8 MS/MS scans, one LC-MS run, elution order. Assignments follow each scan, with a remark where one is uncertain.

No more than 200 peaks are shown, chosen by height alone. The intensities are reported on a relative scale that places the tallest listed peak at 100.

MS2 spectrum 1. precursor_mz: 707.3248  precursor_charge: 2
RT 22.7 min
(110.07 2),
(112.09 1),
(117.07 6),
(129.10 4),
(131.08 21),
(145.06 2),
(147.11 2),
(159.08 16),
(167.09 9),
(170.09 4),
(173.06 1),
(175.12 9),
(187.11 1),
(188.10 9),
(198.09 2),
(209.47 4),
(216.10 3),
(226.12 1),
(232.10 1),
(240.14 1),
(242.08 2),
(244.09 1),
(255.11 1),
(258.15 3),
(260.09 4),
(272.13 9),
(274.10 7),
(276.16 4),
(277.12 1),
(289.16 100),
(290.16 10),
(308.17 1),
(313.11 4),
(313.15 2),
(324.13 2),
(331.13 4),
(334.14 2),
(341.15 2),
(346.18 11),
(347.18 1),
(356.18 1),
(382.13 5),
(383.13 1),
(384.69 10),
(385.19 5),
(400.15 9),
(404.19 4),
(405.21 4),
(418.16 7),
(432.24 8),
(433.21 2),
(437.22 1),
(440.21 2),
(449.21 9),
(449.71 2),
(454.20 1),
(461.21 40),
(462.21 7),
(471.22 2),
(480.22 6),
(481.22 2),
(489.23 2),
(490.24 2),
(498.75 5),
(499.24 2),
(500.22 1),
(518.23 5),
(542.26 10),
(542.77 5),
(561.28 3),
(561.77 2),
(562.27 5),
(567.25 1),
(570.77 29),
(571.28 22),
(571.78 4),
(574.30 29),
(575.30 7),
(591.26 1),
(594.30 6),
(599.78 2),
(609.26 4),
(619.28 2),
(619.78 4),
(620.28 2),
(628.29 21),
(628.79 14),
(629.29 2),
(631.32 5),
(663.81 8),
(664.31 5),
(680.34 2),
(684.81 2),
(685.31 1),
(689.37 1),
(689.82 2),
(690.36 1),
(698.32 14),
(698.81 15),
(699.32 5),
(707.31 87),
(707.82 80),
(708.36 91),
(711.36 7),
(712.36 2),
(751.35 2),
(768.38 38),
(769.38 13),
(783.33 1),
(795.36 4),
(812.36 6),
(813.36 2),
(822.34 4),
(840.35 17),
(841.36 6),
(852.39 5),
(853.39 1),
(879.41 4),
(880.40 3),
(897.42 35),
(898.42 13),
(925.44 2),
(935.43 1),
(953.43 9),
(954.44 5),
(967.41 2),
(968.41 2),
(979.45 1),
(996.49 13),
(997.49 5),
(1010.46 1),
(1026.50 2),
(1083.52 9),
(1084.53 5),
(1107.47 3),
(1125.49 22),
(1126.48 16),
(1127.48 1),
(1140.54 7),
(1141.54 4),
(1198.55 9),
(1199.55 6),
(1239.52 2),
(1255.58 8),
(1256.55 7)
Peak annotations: 175.12 y1; 289.16 y2; 404.19 y3; 461.21 y4; 574.30 y5; 768.38 y6; 384.69 y6²⁺; 897.42 y7; 449.21 y7²⁺; 996.49 y8; 498.75 y8²⁺; 1083.52 y9; 542.26 y9²⁺; 1140.54 y10; 570.77 y10²⁺; 1255.58 y11; 628.29 y11²⁺; 663.81 y12²⁺; 159.08 b2; 274.10 b3; 331.13 b4; 418.16 b5; 840.35 b8; 953.43 b9; 1010.46 b10; 1125.49 b11; 1239.52 b12; 272.13 y2-NH3; 751.35 y6-NH3; 879.41 y7-H2O; 440.21 y7-H2O²⁺; 561.77 y10-H2O²⁺; 562.27 y10-NH3²⁺; 619.28 y11-H2O²⁺; 619.78 y11-NH3²⁺; 313.11 b4-H2O; 400.15 b5-H2O; 822.34 b8-H2O; 935.43 b9-H2O; 1107.47 b11-H2O; 131.08 a2; 812.36 a8; 925.44 a9; 698.32 prec-H2O²⁺; 698.81 prec-NH3²⁺; 117.07 internal GS-CO; 145.06 internal GS; 173.06 internal DG; 187.11 internal SV; 242.08 internal DGS-H2O; 244.09 internal ADG; 260.09 internal DGS; 308.17 internal H[+57.0215]L; 324.13 internal EH[+57.0215]; 437.22 internal EH[+57.0215]L; 480.22 internal H[+57.0215]LGD; 110.07 imm. H; 112.09 imm. R-NH3; 290.16 y2 iso1; 385.19 y6²⁺ iso1; 449.71 y7²⁺ iso1; 462.21 y4 iso1; 542.77 y9²⁺ iso1; 571.28 y10²⁺ iso1; 571.78 y10²⁺ iso2; 575.30 y5 iso1; 620.28 y11-NH3²⁺ iso1; 628.79 y11²⁺ iso1; 629.29 y11²⁺ iso2; 664.31 y12²⁺ iso1; 699.32 prec-NH3²⁺ iso1; 769.38 y6 iso1; 813.36 a8 iso1; 841.36 b8 iso1; 898.42 y7 iso1; 954.44 b9 iso1; 997.49 y8 iso1; 1084.53 y9 iso1; 1126.48 b11 iso1; 1141.54 y10 iso1
ID: SADGSVEH[+57.0215]LGDNR
Confidence: fair, 75%

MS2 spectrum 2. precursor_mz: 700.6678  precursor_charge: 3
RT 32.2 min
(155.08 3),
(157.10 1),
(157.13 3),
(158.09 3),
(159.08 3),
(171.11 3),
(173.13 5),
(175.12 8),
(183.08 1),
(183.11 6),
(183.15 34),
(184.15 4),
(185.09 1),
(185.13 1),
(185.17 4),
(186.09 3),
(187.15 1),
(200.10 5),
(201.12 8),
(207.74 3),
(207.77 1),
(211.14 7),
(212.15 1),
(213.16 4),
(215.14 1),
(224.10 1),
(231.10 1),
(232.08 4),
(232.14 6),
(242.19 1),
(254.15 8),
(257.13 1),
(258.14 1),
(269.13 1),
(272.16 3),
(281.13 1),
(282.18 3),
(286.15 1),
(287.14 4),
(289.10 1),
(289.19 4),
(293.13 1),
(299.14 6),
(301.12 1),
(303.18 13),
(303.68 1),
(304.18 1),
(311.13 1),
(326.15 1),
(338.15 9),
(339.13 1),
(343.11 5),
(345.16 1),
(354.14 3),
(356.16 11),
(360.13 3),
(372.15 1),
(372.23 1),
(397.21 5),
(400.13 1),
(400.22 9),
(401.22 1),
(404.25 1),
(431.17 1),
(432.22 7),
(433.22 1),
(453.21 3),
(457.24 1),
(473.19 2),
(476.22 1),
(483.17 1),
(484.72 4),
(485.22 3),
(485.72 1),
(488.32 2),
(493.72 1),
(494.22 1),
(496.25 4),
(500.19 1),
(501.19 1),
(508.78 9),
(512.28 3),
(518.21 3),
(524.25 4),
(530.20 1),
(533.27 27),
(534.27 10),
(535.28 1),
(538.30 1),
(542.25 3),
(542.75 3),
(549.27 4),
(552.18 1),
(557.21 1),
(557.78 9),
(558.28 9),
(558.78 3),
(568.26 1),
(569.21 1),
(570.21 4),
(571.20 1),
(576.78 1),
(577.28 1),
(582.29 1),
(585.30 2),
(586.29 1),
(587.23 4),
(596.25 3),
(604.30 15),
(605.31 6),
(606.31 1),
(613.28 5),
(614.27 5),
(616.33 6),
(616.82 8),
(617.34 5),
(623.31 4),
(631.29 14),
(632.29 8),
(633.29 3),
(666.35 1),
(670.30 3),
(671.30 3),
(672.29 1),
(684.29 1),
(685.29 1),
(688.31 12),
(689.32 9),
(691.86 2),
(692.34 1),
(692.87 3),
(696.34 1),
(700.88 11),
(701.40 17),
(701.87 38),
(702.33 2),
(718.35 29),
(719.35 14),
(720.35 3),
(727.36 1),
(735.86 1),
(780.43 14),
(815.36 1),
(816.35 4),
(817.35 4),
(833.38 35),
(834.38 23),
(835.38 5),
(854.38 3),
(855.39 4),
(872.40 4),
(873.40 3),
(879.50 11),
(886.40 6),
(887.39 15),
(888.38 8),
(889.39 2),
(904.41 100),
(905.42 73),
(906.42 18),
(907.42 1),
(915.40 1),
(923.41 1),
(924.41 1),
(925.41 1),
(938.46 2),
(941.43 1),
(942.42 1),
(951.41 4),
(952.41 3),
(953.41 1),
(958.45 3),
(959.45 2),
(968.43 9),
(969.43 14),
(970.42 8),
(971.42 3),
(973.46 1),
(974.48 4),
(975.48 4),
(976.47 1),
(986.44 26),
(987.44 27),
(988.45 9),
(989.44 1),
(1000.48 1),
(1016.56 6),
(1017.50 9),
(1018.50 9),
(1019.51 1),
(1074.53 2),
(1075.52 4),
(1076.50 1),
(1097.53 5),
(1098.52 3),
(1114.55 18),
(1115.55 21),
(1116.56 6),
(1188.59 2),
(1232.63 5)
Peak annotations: -
ID: unknown

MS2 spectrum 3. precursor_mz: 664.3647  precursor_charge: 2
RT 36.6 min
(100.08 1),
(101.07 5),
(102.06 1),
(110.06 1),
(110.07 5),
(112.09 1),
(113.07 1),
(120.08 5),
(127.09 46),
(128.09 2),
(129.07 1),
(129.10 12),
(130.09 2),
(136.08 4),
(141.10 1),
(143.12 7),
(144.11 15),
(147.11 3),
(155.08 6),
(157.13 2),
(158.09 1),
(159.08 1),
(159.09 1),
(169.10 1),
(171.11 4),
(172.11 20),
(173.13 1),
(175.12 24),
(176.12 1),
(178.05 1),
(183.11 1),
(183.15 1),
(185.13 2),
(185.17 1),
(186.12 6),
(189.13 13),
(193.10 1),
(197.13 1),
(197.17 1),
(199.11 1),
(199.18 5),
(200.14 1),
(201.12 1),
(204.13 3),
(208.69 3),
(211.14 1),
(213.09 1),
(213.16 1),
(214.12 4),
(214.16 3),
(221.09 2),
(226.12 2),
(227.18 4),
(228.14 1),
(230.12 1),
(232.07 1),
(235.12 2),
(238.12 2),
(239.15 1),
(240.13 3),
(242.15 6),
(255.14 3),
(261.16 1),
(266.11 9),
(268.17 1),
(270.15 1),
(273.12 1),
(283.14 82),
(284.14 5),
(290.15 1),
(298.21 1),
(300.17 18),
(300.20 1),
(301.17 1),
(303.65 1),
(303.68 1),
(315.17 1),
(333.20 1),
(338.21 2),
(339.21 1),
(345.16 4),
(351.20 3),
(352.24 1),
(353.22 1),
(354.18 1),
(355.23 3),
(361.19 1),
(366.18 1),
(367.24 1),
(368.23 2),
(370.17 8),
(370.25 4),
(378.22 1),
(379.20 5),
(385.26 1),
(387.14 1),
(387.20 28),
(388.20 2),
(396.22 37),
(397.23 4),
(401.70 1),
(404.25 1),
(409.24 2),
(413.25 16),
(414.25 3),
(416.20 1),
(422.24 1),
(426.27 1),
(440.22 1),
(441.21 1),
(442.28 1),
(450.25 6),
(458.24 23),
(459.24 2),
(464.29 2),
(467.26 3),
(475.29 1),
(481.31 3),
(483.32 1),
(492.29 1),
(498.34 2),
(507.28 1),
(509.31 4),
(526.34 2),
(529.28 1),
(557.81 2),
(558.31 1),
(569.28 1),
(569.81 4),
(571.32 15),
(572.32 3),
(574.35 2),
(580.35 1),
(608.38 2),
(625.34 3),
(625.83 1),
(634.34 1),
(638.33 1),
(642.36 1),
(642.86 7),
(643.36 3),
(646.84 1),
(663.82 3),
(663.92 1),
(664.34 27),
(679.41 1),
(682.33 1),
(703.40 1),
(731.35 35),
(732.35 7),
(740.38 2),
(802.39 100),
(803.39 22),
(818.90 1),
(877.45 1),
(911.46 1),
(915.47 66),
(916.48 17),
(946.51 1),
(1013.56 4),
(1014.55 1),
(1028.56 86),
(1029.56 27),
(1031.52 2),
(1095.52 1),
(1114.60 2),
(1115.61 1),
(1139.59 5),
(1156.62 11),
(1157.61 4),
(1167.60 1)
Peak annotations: 175.12 y1; 290.15 y2; 387.20 y3; 458.24 y4; 571.32 y5; 731.35 y6; 366.18 y6²⁺; 802.39 y7; 401.70 y7²⁺; 915.47 y8; 1028.56 y9; 1156.62 y10; 300.17 b2; 413.25 b3; 526.34 b4; 158.09 y1-NH3; 273.12 y2-NH3; 370.17 y3-NH3; 441.21 y4-NH3; 1139.59 y10-NH3; 569.81 y10-H2O²⁺; 283.14 b2-NH3; 396.22 b3-NH3; 509.31 b4-NH3; 580.35 b5-NH3; 740.38 b6-NH3; 144.11 a1; 385.26 a3; 498.34 a4; 141.10 internal AP-CO; 157.13 internal IA-CO; 169.10 internal AP; 185.13 internal IA; 199.18 internal LI-CO; 213.09 internal PD; 214.16 internal QL-CO; 227.18 internal LI; 232.07 internal AC[+57.0215]; 242.15 internal QL; 298.21 internal LIA; 345.16 internal IAC[+57.0215]; 355.23 internal QLI; 416.20 internal AC[+57.0215]LA; 426.27 internal QLIA; 101.07 imm. Q; 112.09 imm. R-NH3; 176.12 y1 iso1; 284.14 b2-NH3 iso1; 301.17 b2 iso1; 388.20 y3 iso1; 397.23 b3-NH3 iso1; 414.25 b3 iso1; 459.24 y4 iso1; 572.32 y5 iso1; 732.35 y6 iso1; 803.39 y7 iso1; 916.48 y8 iso1; 1029.56 y9 iso1; 1157.61 y10 iso1
ID: K[+43.0058]QLIAC[+57.0215]LAPDR
Confidence: fair, 65%
Could also be: [+43.0058]-KQLIAC[+57.0215]LAPDR, speculative, 20%

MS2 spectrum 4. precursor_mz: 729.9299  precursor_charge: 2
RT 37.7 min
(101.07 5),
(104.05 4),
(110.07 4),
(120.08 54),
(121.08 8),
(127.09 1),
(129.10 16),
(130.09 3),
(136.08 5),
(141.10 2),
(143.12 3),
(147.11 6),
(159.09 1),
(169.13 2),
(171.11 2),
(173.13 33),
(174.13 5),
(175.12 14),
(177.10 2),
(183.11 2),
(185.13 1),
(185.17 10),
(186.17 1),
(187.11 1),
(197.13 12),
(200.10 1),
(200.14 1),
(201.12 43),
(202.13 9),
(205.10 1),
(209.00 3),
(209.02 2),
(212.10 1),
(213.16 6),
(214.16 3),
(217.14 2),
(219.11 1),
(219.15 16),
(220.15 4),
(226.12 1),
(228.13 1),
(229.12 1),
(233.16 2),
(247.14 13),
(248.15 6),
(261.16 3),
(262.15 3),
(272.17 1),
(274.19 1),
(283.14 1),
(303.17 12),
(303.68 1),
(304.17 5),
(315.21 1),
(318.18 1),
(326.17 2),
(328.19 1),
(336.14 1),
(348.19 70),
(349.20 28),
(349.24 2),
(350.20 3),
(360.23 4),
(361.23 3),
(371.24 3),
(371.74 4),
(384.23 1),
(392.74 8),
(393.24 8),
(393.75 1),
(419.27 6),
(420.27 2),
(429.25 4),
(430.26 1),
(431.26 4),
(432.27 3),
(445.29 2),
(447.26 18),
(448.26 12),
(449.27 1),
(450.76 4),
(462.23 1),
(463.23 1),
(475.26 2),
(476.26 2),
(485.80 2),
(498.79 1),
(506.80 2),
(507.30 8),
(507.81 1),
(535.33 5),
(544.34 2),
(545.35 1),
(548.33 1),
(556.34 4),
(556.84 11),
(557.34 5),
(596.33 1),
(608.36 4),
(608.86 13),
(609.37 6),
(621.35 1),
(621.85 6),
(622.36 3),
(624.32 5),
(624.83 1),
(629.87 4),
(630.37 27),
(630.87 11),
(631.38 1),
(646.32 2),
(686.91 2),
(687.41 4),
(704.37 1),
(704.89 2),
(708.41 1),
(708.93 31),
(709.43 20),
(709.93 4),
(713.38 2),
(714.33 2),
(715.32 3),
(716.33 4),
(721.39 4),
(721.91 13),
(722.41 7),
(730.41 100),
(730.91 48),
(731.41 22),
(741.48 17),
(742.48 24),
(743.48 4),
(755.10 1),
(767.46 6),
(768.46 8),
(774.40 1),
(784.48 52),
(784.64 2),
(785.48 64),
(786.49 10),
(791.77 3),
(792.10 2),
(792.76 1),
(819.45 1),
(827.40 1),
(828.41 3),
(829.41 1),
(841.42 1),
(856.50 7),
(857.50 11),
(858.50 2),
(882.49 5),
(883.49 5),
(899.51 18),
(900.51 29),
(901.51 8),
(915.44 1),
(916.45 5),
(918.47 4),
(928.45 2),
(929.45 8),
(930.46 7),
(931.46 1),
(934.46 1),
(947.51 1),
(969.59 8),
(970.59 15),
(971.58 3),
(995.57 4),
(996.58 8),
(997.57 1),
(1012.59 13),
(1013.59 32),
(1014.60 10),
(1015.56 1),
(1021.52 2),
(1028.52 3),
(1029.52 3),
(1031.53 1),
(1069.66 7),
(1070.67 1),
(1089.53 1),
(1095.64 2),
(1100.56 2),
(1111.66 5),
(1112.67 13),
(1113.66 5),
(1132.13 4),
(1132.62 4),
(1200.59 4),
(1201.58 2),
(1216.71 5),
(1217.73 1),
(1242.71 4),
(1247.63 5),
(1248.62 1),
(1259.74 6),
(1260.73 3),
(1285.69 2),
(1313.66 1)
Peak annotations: 175.12 y1; 274.19 y2; 445.29 y3; 784.48 y6; 392.74 y6²⁺; 899.51 y7; 1012.59 y8; 506.80 y8²⁺; 1111.66 y9; 556.34 y9²⁺; 629.87 y10²⁺; 201.12 b2; 348.19 b3; 447.26 b4; 384.23 y6-NH3²⁺; 882.49 y7-NH3; 995.57 y8-NH3; 621.35 y10-NH3²⁺; 183.11 b2-H2O; 429.25 b4-H2O; 173.13 a2; 419.27 a4; 326.17 internal IDP; 328.19 internal VID; 360.23 internal LFV; 475.26 internal FVID; 120.08 imm. F; 121.08 imm. F iso1; 174.13 a2 iso1; 202.13 b2 iso1; 349.20 b3 iso1; 350.20 b3 iso2; 393.24 y6²⁺ iso1; 393.75 y6²⁺ iso2; 420.27 a4 iso1; 430.26 b4-H2O iso1; 448.26 b4 iso1; 449.27 b4 iso2; 883.49 y7-NH3 iso1
ID: SLFVIDPNKK[+43.0058]VR
Confidence: good, 85%
Formula: C66H111N19O18

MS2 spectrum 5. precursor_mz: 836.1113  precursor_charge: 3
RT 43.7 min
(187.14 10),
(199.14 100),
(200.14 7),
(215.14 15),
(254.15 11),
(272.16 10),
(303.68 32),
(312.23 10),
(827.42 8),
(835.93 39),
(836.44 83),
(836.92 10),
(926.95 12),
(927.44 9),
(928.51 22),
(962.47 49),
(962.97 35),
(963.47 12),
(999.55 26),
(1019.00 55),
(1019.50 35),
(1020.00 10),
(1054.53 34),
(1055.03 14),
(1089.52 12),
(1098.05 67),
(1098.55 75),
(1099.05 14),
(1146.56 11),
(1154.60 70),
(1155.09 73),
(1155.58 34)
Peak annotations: 926.95 y16²⁺; 962.47 y17²⁺; 1054.53 y19²⁺; 1098.05 y20²⁺; 1154.60 y21²⁺; 199.14 b2; 312.23 b3; 254.15 internal LSA-H2O; 272.16 internal LSA; 927.44 y16²⁺ iso1; 962.97 y17²⁺ iso1; 963.47 y17²⁺ iso2; 1055.03 y19²⁺ iso1; 1098.55 y20²⁺ iso1; 1099.05 y20²⁺ iso2; 1155.09 y21²⁺ iso1; 1155.58 y21²⁺ iso2
ID: VVLSAIANAEH[+57.0215]NEGADIDELKIK
Confidence: speculative, 10%
Could also be: VVLSAIANAEHNEGADID[+57.0215]ELKIK, speculative, 5%; VVLSAIANAEHNEGAD[+57.0215]IDELKIK, speculative, 5%; VVLSAIANAEHNEGADIDE[+57.0215]LKIK, speculative, 5%

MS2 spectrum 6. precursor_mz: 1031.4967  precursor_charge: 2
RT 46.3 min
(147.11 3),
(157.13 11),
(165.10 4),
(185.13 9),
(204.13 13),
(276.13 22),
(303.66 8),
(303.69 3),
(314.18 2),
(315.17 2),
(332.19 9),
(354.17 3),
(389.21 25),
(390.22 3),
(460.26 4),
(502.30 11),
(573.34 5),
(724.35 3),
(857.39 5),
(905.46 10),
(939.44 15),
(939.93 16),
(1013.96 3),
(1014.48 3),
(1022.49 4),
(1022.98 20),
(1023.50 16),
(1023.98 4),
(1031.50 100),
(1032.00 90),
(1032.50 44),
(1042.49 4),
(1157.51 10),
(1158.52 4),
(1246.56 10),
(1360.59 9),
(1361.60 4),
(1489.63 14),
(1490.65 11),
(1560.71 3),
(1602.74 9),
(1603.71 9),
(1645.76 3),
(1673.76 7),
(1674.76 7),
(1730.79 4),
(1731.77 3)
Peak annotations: 147.11 y1; 204.13 y2; 389.21 y4; 502.30 y5; 905.46 y10; 1042.49 y11; 1246.56 y13; 1360.59 y14; 1602.74 y16; 939.44 y18²⁺; 185.13 b2; 332.19 b3; 460.26 b4; 573.34 b5; 1157.51 b10; 1489.63 b14; 1560.71 b15; 1673.76 b16; 1730.79 b17; 315.17 y3-NH3; 857.39 y17-NH3²⁺; 314.18 b3-H2O; 157.13 a2; 1022.49 prec-H2O²⁺; 1022.98 prec-NH3²⁺; 1031.50 prec²⁺; 276.13 internal FQ; 390.22 y4 iso1; 939.93 y18²⁺ iso1; 1032.00 prec²⁺ iso1; 1032.50 prec²⁺ iso2; 1158.52 b10 iso1; 1361.60 y14 iso1; 1674.76 b16 iso1
ID: AIFQLENGFDSTSGALGQGK and a sodium ion in place of a proton (+21.982 Da), position not fixed by the fragments
Confidence: good, 90%

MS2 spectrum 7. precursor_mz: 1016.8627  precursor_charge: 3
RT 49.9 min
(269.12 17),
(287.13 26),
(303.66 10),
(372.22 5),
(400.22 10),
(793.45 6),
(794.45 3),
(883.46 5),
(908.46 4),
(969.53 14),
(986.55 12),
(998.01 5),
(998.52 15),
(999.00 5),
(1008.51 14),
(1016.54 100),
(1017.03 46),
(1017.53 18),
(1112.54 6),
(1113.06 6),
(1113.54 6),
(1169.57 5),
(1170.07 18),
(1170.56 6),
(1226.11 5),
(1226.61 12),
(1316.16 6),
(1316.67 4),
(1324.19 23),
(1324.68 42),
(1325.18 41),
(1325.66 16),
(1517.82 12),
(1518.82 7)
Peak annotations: 793.45 y6; 908.46 y7; 1517.82 y13; 998.01 y18²⁺; 1112.54 y21²⁺; 1169.57 y22²⁺; 1226.11 y23²⁺; 1324.19 y25²⁺; 287.13 b3; 400.22 b4; 1316.16 b26²⁺; 883.46 y15-H2O²⁺; 269.12 b3-H2O; 372.22 a4; 794.45 y6 iso1; 998.52 y18²⁺ iso1; 1170.07 y22²⁺ iso1; 1226.61 y23²⁺ iso1; 1316.67 b26²⁺ iso1; 1324.68 y25²⁺ iso1; 1325.18 y25²⁺ iso2; 1518.82 y13 iso1
ID: ATNLPVINGGDGPGEHPSQALLDLYTIQR via the M+2 peak
Confidence: fair, 70%
Could also be: ATNLPVIN[+0.9840]GGDGPGEHPSQALLDLYTIQR via the M+1 peak, speculative, 20%

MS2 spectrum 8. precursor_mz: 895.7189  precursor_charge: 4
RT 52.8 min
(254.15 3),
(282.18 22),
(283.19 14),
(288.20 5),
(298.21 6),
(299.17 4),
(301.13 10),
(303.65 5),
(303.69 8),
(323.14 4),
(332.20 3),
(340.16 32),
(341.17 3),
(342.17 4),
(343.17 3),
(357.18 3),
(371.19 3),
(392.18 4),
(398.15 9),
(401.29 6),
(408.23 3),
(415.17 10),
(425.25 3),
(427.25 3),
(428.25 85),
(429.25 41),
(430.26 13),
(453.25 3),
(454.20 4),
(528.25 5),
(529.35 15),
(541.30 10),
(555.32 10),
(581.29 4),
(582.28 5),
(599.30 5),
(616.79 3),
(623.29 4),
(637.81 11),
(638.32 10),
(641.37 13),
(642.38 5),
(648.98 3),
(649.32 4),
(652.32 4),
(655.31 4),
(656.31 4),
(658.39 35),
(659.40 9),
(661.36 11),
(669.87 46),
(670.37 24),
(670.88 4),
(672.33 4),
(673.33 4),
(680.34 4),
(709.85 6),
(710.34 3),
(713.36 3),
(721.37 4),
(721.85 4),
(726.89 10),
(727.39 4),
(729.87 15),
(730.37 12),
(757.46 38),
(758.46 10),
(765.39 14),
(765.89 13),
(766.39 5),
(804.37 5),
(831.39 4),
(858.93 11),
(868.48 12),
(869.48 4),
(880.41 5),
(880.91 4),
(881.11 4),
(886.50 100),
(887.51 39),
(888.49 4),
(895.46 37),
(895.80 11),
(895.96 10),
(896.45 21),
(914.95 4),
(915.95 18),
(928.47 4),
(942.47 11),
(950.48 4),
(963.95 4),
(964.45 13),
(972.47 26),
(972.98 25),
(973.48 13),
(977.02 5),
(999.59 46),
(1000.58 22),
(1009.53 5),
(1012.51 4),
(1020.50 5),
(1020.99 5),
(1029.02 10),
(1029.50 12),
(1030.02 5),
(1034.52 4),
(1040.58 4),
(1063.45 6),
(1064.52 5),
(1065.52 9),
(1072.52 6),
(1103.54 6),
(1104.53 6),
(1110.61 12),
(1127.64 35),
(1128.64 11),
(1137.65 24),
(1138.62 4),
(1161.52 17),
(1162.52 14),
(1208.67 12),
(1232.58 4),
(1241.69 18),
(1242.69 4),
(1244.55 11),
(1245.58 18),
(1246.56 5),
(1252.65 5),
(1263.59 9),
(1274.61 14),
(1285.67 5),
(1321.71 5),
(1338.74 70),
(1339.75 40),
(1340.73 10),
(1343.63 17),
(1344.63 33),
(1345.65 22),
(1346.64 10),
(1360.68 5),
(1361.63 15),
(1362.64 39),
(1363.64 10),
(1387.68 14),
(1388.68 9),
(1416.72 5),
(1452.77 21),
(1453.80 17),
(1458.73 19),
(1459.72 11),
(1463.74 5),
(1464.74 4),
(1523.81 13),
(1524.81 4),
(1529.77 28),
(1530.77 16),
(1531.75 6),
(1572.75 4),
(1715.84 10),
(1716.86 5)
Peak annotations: -
ID: none found

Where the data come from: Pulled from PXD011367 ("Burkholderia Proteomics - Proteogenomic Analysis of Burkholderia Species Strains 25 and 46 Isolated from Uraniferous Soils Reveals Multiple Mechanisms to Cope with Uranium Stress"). Organism: Burkholderia sp. H5.7(2011). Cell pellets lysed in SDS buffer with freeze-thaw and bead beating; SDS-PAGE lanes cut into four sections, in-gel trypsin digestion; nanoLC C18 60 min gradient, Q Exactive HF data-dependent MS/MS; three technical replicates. The sample: strain: SRS-46; genome: SAMN08567954; material: cells; treatment: uranyl nitrate; dose: 1000 µM uranium; time: 1 day; medium: 4 M medium with 0.04% yeast extract. Digestion protease: trypsin.